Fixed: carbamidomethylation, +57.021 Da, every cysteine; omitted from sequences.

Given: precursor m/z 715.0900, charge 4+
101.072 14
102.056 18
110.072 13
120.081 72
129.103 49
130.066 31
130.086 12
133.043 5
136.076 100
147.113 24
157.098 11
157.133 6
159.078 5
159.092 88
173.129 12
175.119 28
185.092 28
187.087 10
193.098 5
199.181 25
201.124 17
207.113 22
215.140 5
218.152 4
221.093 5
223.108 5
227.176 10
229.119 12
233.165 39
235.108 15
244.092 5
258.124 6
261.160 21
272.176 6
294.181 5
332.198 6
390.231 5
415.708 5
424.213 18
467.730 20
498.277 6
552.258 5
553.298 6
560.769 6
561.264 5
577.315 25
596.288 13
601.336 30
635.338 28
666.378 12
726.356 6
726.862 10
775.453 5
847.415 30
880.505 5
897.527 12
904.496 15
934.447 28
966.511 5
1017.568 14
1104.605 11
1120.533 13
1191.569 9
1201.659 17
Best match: LDSQN(deam)AQGYEWIFIAWSPDHSHVR
Confidence: speculative, 35%
Runners-up: LDSQNAQ(deam)GYEWIFIAWSPDHSHVR - speculative, 20%; LDSQ(deam)NAQGYEWIFIAWSPDHSHVR - speculative, 20%; LDSQNAQGYEWIFIAWSPDHSHVR with an M+1 precursor - speculative, 10%
Protein: Twinfilin-1 (TWF1, Q12792)
Protein's organism: Homo sapiens
Matched peaks (top candidate):
- Imm-Y, 136.08
- Imm-W, 159.09
- Imm-F, 120.08
- internal-IF-CO, 233.17
- y7, 847.42
- y1, 175.12
- y8, 934.45
- internal-SP, 185.09
- y5, 635.34
- internal-IF, 261.16
- y8(2+), 467.73
- Imm-E, 102.06
- y7(2+), 424.21
- a2, 201.12
- Imm-Q, 101.07
- y9, 1120.53
- y10(2+), 596.29
- Imm-H, 110.07
- b2, 229.12
- internal-SP-CO, 157.10
- y10, 1191.57
- y9(2+), 560.77
- internal-AW, 258.12
- y4, 498.28
- internal-FIA, 332.20
- y12(2+), 726.36
- internal-GY-CO, 193.10
- y9-NH3(2+), 552.26
- internal-QN(deam), 244.09
- internal-GY, 221.09

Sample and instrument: Sample source (organism): Homo sapiens. The enzyme used for digestion was trypsin. Peptide fragmentation: HCD.